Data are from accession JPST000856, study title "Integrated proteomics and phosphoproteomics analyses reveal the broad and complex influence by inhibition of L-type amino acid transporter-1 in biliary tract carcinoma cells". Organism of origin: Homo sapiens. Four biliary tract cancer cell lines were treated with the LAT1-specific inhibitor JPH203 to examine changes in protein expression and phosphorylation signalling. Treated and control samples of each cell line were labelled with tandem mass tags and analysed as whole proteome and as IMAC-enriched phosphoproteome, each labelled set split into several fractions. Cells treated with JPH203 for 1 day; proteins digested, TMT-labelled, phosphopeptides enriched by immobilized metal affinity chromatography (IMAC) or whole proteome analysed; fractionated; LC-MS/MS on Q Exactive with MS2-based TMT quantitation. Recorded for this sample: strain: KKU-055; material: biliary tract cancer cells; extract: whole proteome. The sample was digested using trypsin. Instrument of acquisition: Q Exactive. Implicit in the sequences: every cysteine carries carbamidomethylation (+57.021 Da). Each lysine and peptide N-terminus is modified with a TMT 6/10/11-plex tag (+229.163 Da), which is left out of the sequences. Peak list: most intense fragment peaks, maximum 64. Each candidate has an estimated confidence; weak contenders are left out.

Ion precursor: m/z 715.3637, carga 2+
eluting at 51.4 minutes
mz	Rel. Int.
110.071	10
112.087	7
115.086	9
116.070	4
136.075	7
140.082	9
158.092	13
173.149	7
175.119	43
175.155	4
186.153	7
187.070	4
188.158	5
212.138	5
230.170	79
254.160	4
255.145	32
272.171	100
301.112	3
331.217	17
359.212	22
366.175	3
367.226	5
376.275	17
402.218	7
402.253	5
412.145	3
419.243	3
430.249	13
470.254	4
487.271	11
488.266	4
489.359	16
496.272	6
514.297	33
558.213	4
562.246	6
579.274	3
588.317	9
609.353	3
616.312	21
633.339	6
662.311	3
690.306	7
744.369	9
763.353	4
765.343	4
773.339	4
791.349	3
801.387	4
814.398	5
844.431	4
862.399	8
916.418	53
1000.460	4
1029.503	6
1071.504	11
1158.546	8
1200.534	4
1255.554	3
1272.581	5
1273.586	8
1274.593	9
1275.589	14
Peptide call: EAGEQGDIEPR
Conf.: fairly high
Modifications: only the fixed ones
Mass error: +5.6 ppm
Share of listed intensity explained: 68%
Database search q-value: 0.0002
Species: Homo sapiens
Neutral mass: 1428.713 Da
Ion assignments: y_1+ = 175.119, y_2+ = 272.171, y_4+ = 514.297, y_7+ = 814.398, y_9+ = 1000.460, y_10+ = 1071.504, b_1+ = 359.212, b_2+ = 430.249, b_3+ = 487.271, b_4+ = 616.312, b_5+ = 744.369, b_6+ = 801.387, b_7+ = 916.418, b_8+ = 1029.503, b_9+ = 1158.546, y_1-NH3+ = 158.092, y_2-H2O+ = 254.160, y_2-NH3+ = 255.145, a_1+ = 331.217, a_2+ = 402.253, a_4+ = 588.317, internal GE = 187.070, internal QGD = 301.112, imm. R-NH3 = 112.087, cleaved tag = 230.170